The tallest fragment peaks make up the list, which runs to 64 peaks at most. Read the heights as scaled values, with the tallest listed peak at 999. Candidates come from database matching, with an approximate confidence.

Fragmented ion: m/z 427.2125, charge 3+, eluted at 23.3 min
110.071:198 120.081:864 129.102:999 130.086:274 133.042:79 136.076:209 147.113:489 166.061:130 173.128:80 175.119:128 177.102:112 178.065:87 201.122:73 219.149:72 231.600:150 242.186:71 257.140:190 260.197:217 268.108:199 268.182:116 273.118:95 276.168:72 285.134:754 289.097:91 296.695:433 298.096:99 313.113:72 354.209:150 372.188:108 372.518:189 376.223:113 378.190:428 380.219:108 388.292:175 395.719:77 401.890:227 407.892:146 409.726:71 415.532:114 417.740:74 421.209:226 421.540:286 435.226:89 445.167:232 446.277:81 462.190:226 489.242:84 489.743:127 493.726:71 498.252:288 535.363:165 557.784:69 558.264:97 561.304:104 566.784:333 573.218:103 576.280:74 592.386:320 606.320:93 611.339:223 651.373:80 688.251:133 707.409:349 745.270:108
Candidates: {"FHC[Carbamidomethyl]QDGFKLK": "confident"}
PTMs: carbamidomethylation on C3; Elemental formula: C58H86N16O15S; Theoretical neutral mass: 1278.6179 Da; Precursor mass error: -1.8 ppm; Share of listed intensity explained: 71%; Backbone bonds with an ion: 9 of 9
Peak labels:
m/z 110.071: H immonium
m/z 120.081: F immonium
m/z 129.102: y1-H2O+
m/z 130.086: y1-NH3+
m/z 133.042: C(cam) immonium
m/z 147.113: y1+
m/z 242.186: y2-H2O+
m/z 257.140: a2+
m/z 260.197: y2+
m/z 268.182: y4++
m/z 285.134: b2+
m/z 289.097: C[Carbamidomethyl]Q internal
m/z 296.695: y5++
m/z 298.096: HC[Carbamidomethyl] internal
m/z 354.209: y6++
m/z 378.190: y9+++
m/z 388.292: y3+
m/z 409.726: y7-NH3++
m/z 421.209: prec-H2O+++
m/z 421.540: prec-NH3+++
m/z 445.167: b3+
m/z 446.277: GFKL internal
m/z 489.242: y8-H2O++
m/z 489.743: y8-NH3++
m/z 498.252: y8++
m/z 535.363: y4+
m/z 557.784: y9-H2O++
m/z 558.264: b9-H2O++
m/z 566.784: y9++
m/z 573.218: b4+
m/z 592.386: y5+
m/z 688.251: b5+
m/z 707.409: y6+
m/z 745.270: b6+

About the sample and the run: Experimental condition: run type: standard. Fragmented using HCD. The sample consists of synthetic peptides.